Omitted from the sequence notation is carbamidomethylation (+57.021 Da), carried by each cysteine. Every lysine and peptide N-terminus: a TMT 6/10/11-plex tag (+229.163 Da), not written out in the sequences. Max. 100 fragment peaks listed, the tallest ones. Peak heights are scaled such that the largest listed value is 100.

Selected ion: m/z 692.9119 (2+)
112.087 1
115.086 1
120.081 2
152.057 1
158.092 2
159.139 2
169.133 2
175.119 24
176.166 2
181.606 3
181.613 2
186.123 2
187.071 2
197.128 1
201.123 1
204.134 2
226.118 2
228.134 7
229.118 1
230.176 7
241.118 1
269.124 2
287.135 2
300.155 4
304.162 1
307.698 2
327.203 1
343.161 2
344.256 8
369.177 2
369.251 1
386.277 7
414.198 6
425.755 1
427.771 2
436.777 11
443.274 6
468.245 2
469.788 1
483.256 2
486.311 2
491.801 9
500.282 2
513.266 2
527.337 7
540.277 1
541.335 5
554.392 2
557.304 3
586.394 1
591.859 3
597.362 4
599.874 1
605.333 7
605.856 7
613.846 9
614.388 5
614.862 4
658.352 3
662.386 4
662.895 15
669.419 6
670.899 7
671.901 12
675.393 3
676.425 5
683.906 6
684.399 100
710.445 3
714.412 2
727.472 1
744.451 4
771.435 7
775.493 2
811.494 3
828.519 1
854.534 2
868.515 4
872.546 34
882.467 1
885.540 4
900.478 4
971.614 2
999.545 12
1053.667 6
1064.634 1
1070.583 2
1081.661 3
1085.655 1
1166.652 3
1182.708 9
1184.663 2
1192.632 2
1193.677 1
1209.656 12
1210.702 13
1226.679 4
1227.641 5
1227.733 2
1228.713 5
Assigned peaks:
112.087 Imm-R-NH3
158.092 y1-NH3
169.133 internal PV-CO
175.119 y1
197.128 internal PV
201.123 internal VE-CO
229.118 internal VE
287.135 y2-NH3
304.162 y2
386.277 b1
443.274 b6^2+
483.256 y4-NH3
491.801 b7^2+
500.282 y4
540.277 y5-NH3
541.335 b8^2+
557.304 y5
586.394 a3
597.362 b3-NH3
605.856 b9^2+
614.388 b3
658.352 y6
683.906 parent-H2O^2+
684.399 parent-NH3^2+
710.445 b4-NH3
727.472 b4
771.435 y7
811.494 b5-NH3
828.519 b5
868.515 b6-NH3
882.467 y8-H2O
885.540 b6
900.478 y8
999.545 y9
1053.667 a8
1064.634 b8-NH3
1081.661 b8
1182.708 a9
1193.677 b9-NH3
1210.702 b9
Plausible peptides:
1. RVEITGPVER (99%)
Mods: only the fixed ones; Monoisotopic mass: 1383.8037 Da; Error: +4.0 ppm; Intensity explained: 52%; Cleavages seen: 9 of 9; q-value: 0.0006; Protein: Malate synthase A (aceB, P08997); Residues: 91-100; Protein's organism: Escherichia coli; Observed mass: 1383.809 Da; Stretches of unproven order: none

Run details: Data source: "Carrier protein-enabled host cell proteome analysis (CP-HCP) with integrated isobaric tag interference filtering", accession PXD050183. The biological material was derived from Escherichia coli. The study tests how a high-abundance recombinant protein (BSA) interferes with quantification of E. coli host cell proteins in TMT-multiplexed carrier-proteome experiments. It compares MS2 and MS3 (SPS with real-time search) acquisition methods and introduces an interference detection channel to flag co-isolation and co-fragmentation. Sample details: strain: DH5-alpha; material: cell lysate digest; medium: LB broth. The digestion used trypsin. The instrument in this experiment was Orbitrap Fusion; ions were fragmented by HCD.